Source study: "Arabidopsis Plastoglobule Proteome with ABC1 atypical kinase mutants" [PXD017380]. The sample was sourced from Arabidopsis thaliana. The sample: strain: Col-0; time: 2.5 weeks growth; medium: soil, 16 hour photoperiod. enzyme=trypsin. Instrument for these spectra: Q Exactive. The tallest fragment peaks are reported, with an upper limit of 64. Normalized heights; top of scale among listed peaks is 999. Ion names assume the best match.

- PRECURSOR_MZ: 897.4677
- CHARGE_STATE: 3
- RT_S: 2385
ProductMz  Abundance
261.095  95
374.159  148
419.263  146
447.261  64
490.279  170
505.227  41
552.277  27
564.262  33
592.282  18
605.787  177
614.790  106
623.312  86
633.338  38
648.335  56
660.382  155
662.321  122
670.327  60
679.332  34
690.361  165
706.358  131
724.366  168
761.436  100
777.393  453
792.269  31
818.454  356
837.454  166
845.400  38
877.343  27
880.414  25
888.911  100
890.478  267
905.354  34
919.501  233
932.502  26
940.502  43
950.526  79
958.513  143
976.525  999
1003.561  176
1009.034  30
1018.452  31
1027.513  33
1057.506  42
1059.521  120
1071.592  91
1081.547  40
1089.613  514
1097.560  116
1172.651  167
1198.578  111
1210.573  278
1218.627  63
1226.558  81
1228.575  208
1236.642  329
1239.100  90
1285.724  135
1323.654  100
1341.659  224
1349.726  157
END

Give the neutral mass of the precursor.
Applying (m/z − 1.00728) × 3 yields 2689.381 Da.

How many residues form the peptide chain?
25 residues long.

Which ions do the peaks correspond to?
m/z 490.279: y4
m/z 660.382: y6 +GI
m/z 761.436: y7 +T
m/z 818.454: y8 +G
m/z 919.501: y9 +T
m/z 976.525: y10 +G
m/z 1089.613: y11 +L
m/z 1236.642: y12 +M[+15.9949]
m/z 1349.726: y13 +I
m/z 261.095: b2 +EM
m/z 845.400: b7
m/z 564.262: b10²⁺ +PNA
m/z 1228.575: b11 +T
m/z 614.790: b11²⁺
m/z 1341.659: b12 +I
m/z 958.513: y10-H2O
m/z 1071.592: y11-H2O
m/z 1172.651: y12-CH4SO
m/z 1218.627: y12-H2O
m/z 1285.724: y13-CH4SO
m/z 1210.573: b11-H2O
m/z 605.787: b11-H2O²⁺
m/z 1323.654: b12-H2O
m/z 662.321: b12-H2O²⁺
m/z 552.277: int PKDPN

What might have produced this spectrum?
EMLMPKDPNATIIM[+15.9949]LGTGTGIAPFR (firm, 99%)

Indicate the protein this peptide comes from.
Ferredoxin--NADP reductase, leaf isozyme 1, chloroplastic (LFNR1, Q9FKW6), residues 200 to 224 (not unique: other genes encoding it, 4).

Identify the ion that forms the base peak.
m/z 976.525 = y10; the last 10 residues (GTGTGIAPFR), charge 1+.

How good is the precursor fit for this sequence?
Calculated m/z: 897.4620; error: +6.4 ppm.